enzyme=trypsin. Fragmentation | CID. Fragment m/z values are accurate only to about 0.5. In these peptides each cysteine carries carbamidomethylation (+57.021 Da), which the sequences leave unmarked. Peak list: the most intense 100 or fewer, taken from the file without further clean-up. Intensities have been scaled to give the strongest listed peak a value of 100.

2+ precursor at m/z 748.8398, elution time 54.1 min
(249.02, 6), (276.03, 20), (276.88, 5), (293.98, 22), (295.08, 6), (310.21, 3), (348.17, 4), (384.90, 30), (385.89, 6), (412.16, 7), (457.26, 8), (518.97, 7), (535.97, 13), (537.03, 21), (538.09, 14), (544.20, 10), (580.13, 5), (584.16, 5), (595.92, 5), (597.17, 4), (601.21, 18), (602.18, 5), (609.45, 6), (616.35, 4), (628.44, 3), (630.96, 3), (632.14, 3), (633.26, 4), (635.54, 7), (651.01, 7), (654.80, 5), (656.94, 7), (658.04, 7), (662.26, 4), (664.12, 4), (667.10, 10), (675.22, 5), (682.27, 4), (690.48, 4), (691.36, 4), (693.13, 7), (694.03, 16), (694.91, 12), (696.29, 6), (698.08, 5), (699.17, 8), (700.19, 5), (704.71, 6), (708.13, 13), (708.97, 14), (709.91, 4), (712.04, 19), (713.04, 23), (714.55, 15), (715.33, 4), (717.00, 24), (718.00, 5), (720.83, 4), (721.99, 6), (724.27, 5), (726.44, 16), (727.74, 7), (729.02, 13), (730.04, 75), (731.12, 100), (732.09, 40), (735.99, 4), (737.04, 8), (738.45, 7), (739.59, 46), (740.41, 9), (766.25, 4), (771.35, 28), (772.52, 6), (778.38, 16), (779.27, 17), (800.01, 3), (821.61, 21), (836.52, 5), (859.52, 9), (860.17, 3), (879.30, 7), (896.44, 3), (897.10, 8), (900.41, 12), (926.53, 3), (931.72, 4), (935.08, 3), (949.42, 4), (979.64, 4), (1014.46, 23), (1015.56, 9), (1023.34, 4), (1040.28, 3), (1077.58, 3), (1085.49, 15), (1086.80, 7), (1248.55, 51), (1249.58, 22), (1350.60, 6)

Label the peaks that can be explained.
y(2) +YK (310.21), y(3) +F (457.26), y(4) +S (544.20), y(5) +G (601.21), y(7) +GL (771.35), y(8) +E (900.41), y(9) +N (1014.46), y(10) +A (1085.49), y(11) +Y (1248.55), b(2) +TM[+15.9949] (249.02), b(3) +Y (412.16), b(5) +AN (597.17), b(8) +EGL (896.44), b(12) (1350.60), y(6)-H2O (696.29), b(5)-NH3 (580.13), b(7)-NH3 (766.25), b(8)-NH3 (879.30), b(10)-NH3 (1023.34), precursor-H2O 2+ (739.59), y(5) 13C (602.18), y(7) 13C (772.52), y(9) 13C (1015.56), y(11) 13C (1249.58)

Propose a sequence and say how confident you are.
TM[+15.9949]YANEGLGSFYK
Est. probability: 99%
Lower-ranked matches: none close

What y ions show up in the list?
y2, y3, y4, y5, y7, y8, y9, y10 and y11.

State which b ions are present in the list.
b2, b3, b5, b8 and b12.

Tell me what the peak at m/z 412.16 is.
m/z 412.16 represents b(3), namely the first 3 residues (TMY), charge 1+.

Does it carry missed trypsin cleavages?
No, none.